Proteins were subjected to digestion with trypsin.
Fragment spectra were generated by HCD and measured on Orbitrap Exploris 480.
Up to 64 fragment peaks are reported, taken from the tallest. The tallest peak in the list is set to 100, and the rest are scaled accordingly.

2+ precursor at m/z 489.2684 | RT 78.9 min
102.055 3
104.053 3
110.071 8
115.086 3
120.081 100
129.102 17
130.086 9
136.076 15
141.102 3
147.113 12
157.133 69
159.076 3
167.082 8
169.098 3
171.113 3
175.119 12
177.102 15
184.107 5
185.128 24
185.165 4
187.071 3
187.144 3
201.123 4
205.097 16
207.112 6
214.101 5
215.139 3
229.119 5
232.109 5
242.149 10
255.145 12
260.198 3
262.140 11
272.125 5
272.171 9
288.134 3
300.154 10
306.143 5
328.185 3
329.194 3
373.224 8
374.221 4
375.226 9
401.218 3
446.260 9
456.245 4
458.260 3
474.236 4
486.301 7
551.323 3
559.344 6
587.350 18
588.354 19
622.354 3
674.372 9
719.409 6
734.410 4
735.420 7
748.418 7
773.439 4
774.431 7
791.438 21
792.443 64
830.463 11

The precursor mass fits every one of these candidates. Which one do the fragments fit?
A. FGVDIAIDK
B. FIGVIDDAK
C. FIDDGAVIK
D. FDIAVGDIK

FGVDIAIDK, candidate A. Matched b and y ion counts: 9 for A, 2 for B, 3 for C and 4 for D.

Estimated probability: 0.99
Annotated peaks:
immonium F	120.081
y1-H2O	129.102
b2	205.097
a2	177.102
y1	147.113
y8	830.463
y2	262.140
internal-DIA	300.154
y1-NH3	130.086
y6	674.372
y3	375.226
y4	446.260
y5	559.344
internal-GVD	272.125
y7	773.439
internal-VDI	328.185
Looks chimeric with: ALGFTLTPR, charge 2, m/z 488.28; its peaks: y1 175.119, b2 185.128, b3 242.149, y2 272.171, y4 486.301, y5 587.350, y7 791.438